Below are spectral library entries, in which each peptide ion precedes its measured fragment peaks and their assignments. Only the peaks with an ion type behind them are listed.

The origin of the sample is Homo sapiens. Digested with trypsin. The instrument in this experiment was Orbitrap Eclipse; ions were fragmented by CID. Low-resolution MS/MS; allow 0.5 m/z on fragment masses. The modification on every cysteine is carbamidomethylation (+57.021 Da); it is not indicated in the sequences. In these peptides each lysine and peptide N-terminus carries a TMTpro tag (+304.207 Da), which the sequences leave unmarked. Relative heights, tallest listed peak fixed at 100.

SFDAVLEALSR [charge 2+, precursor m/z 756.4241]
446.30	23	y4
654.37	75	b3
655.25	17	b3 13C
688.45	18	y6
725.45	29	b4
747.42	38	prec-H2O^2
824.51	41	b5
825.58	16	b5 13C
858.53	100	y8
859.41	14	y8 13C
937.57	13	b6
973.61	17	y9
1066.64	37	b7
1120.60	22	y10
1137.64	18	b8
Estimated confidence: very strong, 99%

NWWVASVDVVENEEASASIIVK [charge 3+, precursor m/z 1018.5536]
451.36	40	y1
452.32	6	y1 13C
550.45	50	y2
551.47	9	y2 13C
605.40	5	b2
645.53	3	y3-H2O
663.53	73	y3
664.52	18	y3 13C
776.59	17	y4
777.61	5	y4 13C
791.47	11	b3
792.45	4	b3 13C
845.58	3	y5-H2O
863.67	32	y5
864.66	10	y5 13C
890.53	19	b4
891.54	8	b4 13C
916.92	17	b13^2
934.70	12	y6
935.70	4	y6 13C
961.59	16	b5
962.56	6	b5 13C
981.74	9	b14^2
1048.62	4	b6
1051.82	10	b16-H2O^2
1060.76	12	b16^2
1087.32	62	b17-H2O^2
1092.74	5	y8
1093.70	2	y8 13C
1096.33	9	b17^2
1129.69	7	b7-H2O
1130.81	29	b18-H2O^2
1139.87	16	b18^2
1147.68	28	b7
1148.64	11	b7 13C
1187.39	100	b19-H2O^2
1221.76	3	y9
1252.93	80	b20^2
1262.71	4	b8
1263.68	3	b8 13C
1302.54	58	b21^2
1361.78	23	b9
1362.78	13	b9 13C
1460.86	20	b10
1461.84	14	b10 13C
1589.92	7	b11
1590.87	4	b11 13C
1832.96	3	b13
Estimated confidence: very strong, 99%

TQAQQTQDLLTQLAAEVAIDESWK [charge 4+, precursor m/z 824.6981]
451.33	100	y1
452.34	18	y1 13C
637.45	62	y2
638.41	14	y2 13C
724.54	31	y3
725.49	16	y3 13C
726.61	19	y10^2
762.01	26	y11^2
853.53	7	y4
861.52	10	b5
882.72	15	y13^2
887.73	89	b13^2
923.27	43	b14^2
933.30	20	y14^2
958.79	23	b15^2
968.62	16	y5
969.59	7	y5 13C
989.82	6	y15^2
1023.05	14	b16^2
1072.83	43	b17^2
1081.66	7	y6
1103.88	8	y17^2
1108.42	47	b18^2
1164.93	39	b19^2
1167.85	10	y18^2
1330.48	11	b22^2
Estimated confidence: very strong, 99%

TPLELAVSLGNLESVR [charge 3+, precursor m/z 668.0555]
361.21	22	y3
362.20	4	y3 13C
429.93	25	b5^2
465.42	40	b6^2
490.30	20	y4
491.35	4	y4 13C
514.92	46	b7^2
549.51	60	b8-H2O^2
558.47	29	b8^2
573.15	19	y11^2
603.45	9	y5
606.00	100	b9-H2O^2
643.51	31	b10^2
717.41	15	y6
718.48	8	y6 13C
745.44	5	b4
757.11	72	b12^2
774.43	64	y7
775.40	26	y7 13C
821.69	41	b13^2
865.20	8	b14^2
887.52	8	y8
888.48	4	y8 13C
905.68	27	b15-H2O^2
929.60	4	b6
974.53	13	y9
975.58	6	y9 13C
1028.71	8	b7
1029.62	4	b7 13C
Estimated confidence: very strong, 99%